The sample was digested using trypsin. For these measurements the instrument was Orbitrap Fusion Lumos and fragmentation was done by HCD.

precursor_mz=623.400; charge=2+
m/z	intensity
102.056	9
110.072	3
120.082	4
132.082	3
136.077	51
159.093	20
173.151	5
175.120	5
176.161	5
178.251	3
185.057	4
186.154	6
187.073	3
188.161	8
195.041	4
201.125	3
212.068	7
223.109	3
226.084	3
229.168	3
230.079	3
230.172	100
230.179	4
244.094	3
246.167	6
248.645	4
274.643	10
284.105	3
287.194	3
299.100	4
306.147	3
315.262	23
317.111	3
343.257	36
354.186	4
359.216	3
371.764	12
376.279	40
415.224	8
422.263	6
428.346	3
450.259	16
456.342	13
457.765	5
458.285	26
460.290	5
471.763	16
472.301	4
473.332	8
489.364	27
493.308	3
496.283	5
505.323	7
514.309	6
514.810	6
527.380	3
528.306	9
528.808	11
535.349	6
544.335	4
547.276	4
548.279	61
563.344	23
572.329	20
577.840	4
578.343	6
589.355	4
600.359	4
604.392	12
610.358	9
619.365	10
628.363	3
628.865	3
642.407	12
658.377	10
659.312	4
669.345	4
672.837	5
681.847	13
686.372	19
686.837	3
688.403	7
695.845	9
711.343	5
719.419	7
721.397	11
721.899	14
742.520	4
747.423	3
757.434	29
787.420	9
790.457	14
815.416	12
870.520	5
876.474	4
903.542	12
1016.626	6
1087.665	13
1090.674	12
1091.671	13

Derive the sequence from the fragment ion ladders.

Precursor at m/z 623.400 and 2+, hence neutral mass 1244.785 Da.

y fragments, read from the C-terminus, starting with one water and one proton (19.018):
y1 376.279: +357.261 = K(+229.16)
y2 489.364: +113.085 = L/I
y3 604.392: +115.028 = D
y4 719.419: +115.027 = D
y5 790.457: +71.038 = A
y6 903.542: +113.085 = L/I
Beyond the last y ion, up to the whole peptide (MH+): 342.25 = L/I with the terminal +229.16

b-ion series, N-terminus onward, starting at 1.007 (a proton):
b1 343.257: +342.250 = L/I with the terminal +229.16
b2 456.342: +113.085 = L/I
b3 527.380: +71.038 = A
b4 642.407: +115.027 = D
b5 757.434: +115.027 = D
b6 870.520: +113.086 = L/I
Difference between MH+ less water and the last b ion: 357.26 = K(+229.16)

The peptide in the match is [TMT6plex]-LIADDIK[TMT6plex], at 1244.775 Da by calculation. The ladders do not distinguish L from I.

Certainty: firm
Peak annotations: 376.279 = y1+, 489.364 = y2+, 604.392 = y3+, 719.419 = y4+, 790.457 = y5+, 903.542 = y6+, 343.257 = b1+, 456.342 = b2+, 527.380 = b3+, 642.407 = b4+, 757.434 = b5+, 870.520 = b6+, 315.262 = a1+, 428.346 = a2+, 230.172 = tag ion